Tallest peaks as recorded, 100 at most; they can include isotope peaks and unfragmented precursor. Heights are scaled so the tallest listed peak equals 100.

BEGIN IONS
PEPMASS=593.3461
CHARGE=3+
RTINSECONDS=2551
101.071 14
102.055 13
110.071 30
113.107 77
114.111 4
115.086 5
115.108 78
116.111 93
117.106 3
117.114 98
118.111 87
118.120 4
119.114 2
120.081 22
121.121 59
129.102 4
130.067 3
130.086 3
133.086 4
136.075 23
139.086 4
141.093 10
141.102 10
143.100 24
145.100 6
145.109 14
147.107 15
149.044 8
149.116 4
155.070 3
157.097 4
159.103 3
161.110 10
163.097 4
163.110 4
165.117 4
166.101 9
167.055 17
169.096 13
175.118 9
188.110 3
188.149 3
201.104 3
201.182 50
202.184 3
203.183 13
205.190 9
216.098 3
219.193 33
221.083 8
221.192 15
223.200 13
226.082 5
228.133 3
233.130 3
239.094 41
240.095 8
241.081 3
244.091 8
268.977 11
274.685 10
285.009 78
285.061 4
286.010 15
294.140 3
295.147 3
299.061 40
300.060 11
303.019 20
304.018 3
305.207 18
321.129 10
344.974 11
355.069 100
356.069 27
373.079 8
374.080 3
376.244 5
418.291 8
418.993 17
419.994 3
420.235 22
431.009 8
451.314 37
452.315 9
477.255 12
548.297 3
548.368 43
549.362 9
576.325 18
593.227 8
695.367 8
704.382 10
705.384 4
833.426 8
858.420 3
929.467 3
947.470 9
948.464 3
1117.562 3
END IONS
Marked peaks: 451.314: y1 +K[iTRAQ8plex], 548.368: y2 +P, 274.685: y2(2+), 420.235: b1 +[iTRAQ8plex]-N[Deamidated], 477.255: b2 +G, 576.325: b3 +V, 704.382: b4 +Q, 833.426: b5 +E, 947.470: b6 +N, 1117.562: b8 +LG, 929.467: b6-18, 101.071: immonium Q, 102.055: immonium E, 305.207: intact tag, 113.107: tag reporter, 114.111: tag reporter, 115.108: tag reporter, 116.111: tag reporter, 117.106: tag reporter, 117.114: tag reporter, 118.111: tag reporter, 118.120: tag reporter, 119.114: tag reporter, 121.121: tag reporter, 452.315: y1 13C, 705.384: b4 13C
Candidate: [iTRAQ8plex]-N[Deamidated]GVQENLGLPK[iTRAQ8plex] [0.99]
Modifications: an iTRAQ 8-plex tag on the N-terminus, deamidation on N1 and an iTRAQ 8-plex tag on K11
Molecular formula: C64[13C]14H132N20[15N]2O24
Calculated monoisotopic mass: 1777.0195 Da
Share of listed intensity explained: 45%
Bond coverage: 9 of 10
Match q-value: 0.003
Source protein: Malate dehydrogenase, mitochondrial (Mdh2, Q9VEB1)
Organism: Drosophila melanogaster
Measured neutral mass: 1777.016 Da
Stretches of unproven order: L7-G8

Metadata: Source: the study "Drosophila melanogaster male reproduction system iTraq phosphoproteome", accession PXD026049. Sample origin: Drosophila melanogaster. Conditions of this sample: material: male reproductive system (testis, accessory gland, ejaculatory duct, ejaculatory bulb); extract: TiO2 phosphopeptide enrichment; mixed conditions: Wolbachia wMel-infected and uninfected males, 3 replicates each. Enzyme: trypsin. The mass spectrometer used was Q Exactive HF, with HCD as the fragmentation method.